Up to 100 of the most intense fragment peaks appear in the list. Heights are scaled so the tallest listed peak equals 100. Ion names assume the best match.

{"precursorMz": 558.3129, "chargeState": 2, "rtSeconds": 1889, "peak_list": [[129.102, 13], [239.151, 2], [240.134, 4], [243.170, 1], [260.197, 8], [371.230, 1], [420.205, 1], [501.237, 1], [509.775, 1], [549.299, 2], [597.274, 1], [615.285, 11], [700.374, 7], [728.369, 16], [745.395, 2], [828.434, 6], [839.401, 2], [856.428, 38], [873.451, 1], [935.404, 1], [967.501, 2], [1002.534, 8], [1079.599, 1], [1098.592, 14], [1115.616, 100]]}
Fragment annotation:
- 260.197: y(2) +KL
- 501.237: b(4)
- 615.285: b(5) +N
- 728.369: b(6) +L
- 856.428: b(7) +Q
- 243.170: y(2)-17
- 371.230: y(3)-17
- 597.274: b(5)-18
- 839.401: b(7)-17
- 420.205: b(7)-17^2+
- 967.501: b(8)-17
- 700.374: a(6)
- 828.434: a(7)
- 1115.616: parent
Peptide candidates:
#1 RENTNLQKL (99%)
Formula: C46H82N16O16
Calculated mass: 1114.6095 Da
Explained intensity: 80%
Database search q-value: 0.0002
Source protein: Epidermal growth factor receptor substrate 15 (EPS15, P42566)
Residues: 379-387
Organism: Homo sapiens
Measured neutral mass: 1114.611 Da

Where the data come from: Sample: Homo sapiens. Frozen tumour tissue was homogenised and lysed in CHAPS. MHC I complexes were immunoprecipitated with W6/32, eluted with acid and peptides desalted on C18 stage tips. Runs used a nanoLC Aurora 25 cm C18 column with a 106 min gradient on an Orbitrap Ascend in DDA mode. Sample details: material: primary tumor tissue (large intestine); clinical group: colorectal adenocarcinoma; extract: HLA class I peptides (W6/32 immunoprecipitation). The experiment did not involve protease digestion of the sample. What were the spectra measured on? Orbitrap Ascend.